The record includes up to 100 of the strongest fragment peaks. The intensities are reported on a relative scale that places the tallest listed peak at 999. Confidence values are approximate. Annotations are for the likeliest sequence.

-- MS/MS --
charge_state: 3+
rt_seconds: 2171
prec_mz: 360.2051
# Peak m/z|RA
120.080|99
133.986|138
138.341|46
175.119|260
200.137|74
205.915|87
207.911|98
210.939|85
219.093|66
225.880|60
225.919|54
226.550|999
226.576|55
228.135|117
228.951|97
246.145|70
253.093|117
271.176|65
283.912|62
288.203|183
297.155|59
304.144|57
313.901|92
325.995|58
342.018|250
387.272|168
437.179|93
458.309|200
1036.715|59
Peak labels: y(1) = 175.119, b(4)++ = 219.093, y(2)-NH3 = 271.176, y(2) = 288.203, b(3)-H2O = 304.144, y(3) = 387.272, b(4) = 437.179, y(4) = 458.309
Peptide call: SPHDLAAVLR - near certain, 99%
Modified residues: none
Calculated monoisotopic mass: 1077.5931 Da
Precursor mass error: +0.4 ppm
Bond coverage: 5 of 9
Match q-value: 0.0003
Measured neutral mass: 1077.593 Da
Residues whose order the peaks leave open: S1-D4, L5-A6

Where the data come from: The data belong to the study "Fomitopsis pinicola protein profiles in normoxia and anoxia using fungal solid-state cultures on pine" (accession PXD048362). The sample is from Fomitopsis pinicola. Digest: trypsin. Instrument of acquisition: Orbitrap Exploris 480.